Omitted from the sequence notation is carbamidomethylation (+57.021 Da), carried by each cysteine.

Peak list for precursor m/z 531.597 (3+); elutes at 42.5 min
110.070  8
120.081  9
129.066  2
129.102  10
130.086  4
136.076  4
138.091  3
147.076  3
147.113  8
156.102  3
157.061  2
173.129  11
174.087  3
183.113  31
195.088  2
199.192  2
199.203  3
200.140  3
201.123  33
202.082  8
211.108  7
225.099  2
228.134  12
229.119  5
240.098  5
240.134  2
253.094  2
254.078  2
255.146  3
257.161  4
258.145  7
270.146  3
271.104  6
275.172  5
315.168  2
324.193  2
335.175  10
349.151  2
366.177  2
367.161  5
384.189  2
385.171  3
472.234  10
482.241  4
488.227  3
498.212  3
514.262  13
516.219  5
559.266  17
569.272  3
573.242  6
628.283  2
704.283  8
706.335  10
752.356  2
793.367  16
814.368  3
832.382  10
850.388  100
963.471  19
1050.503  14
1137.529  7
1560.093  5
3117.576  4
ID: EVLNSSIGSFSHGMK
ID confidence: 0.99
Also possible: none
Modified residues: none
Backbone bonds with an ion: 11 of 14
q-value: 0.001
Protein match: ABC transporter ATP-binding protein (FUT82_04370, A0AAE6IS17)
Location: 126-140
Observed mass: 1591.769 Da
Matched peaks:
immonium H: 110.070
immonium F: 120.081
y1-H2O: 129.102
y1-NH3: 130.086
y1: 147.113
internal NS-CO: 174.087
internal HG: 195.088
internal LN-CO: 200.140
a2: 201.123
internal NS: 202.082
b2-H2O: 211.108
internal SH: 225.099
internal LN: 228.134
b2: 229.119
internal SIG-H2O: 240.134
internal SIG: 258.145
internal LNS: 315.168
b3-H2O: 324.193
y3: 335.175
y4: 472.234
y9++: 482.241
y5: 559.266
y11++: 569.272
y6: 706.335
y7: 793.367
y8-H2O: 832.382
y8: 850.388
y9: 963.471
y10: 1050.503
y11: 1137.529

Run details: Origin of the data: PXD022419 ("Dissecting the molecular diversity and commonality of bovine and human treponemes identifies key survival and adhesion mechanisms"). The sample: organism: Treponema phagedenis; material: cell pellet. The digesting enzyme was trypsin. Measurements were performed with Q Exactive as the instrument.